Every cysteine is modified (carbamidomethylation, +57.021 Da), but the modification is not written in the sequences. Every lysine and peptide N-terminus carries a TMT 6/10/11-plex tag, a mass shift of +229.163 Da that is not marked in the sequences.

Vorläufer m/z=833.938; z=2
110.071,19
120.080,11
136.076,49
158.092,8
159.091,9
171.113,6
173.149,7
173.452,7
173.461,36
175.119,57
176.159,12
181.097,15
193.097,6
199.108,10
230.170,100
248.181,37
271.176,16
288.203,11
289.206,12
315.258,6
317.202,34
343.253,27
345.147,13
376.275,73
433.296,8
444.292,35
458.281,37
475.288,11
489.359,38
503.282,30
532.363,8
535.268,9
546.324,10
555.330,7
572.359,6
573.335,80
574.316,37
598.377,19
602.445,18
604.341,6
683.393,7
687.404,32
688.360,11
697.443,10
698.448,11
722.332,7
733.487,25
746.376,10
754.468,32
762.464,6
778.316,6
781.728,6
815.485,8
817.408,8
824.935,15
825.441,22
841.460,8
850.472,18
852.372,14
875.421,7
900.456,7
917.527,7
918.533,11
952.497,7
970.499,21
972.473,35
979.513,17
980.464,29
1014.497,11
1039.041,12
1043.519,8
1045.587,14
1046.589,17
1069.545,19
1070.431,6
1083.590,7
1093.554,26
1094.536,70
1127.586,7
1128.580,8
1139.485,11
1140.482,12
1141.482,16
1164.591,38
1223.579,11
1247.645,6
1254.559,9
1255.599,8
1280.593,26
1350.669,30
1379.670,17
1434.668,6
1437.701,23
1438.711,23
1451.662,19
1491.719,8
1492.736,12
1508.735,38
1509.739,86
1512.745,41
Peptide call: SWALYEDEGVIR
Reliability: 99%
Alternative assignments: none close
PTMs: only the fixed ones
Formula: C73[13C]4H116N17[15N]O23
Intensity explained: 44%
Bonds covered: 11 of 11
From protein: NCK-interacting protein with SH3 domain (NCKIPSD, Q9NZQ3)
Observed mass: 1665.861 Da
Order taken from the database: none
Peak annotations:
intact tag 230.170
y5 573.335
b7 1094.536
y1 175.119
immonium Y 136.076
y10 1164.591
b3 574.316
y4 444.292
b1 317.202
b4 687.404
b2 503.282
y11 1350.669
y8 980.464
b9 1280.593
y9 1093.554
prec-H2O++ isotope 825.441
b5 850.472
b6 979.513
b10 1379.670
y2-NH3 271.176
prec-H2O++ 824.935
a1 289.206
y2 288.203
b8 1223.579
y6 688.360
a2 475.288
a3 546.324
immonium W 159.091
y7 817.408
y1-NH3 158.092
y5-H2O 555.330
Likely interfering peptide: IPSAVGYQPTLATDMGTMQER [z=3] - b4 598.377, b5 697.443, b6 754.468, y7 852.372, b7 917.527, b8 1045.587, y10 1139.485

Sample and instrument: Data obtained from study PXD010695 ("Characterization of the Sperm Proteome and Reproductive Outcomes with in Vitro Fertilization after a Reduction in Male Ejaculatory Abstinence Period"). The sample analysed here came from Homo sapiens. Recorded for this sample: material: sperm from semen; clinical group: normal. The enzyme used for digestion was trypsin. The fragmentation method was HCD, and the measurements were made on Orbitrap Fusion.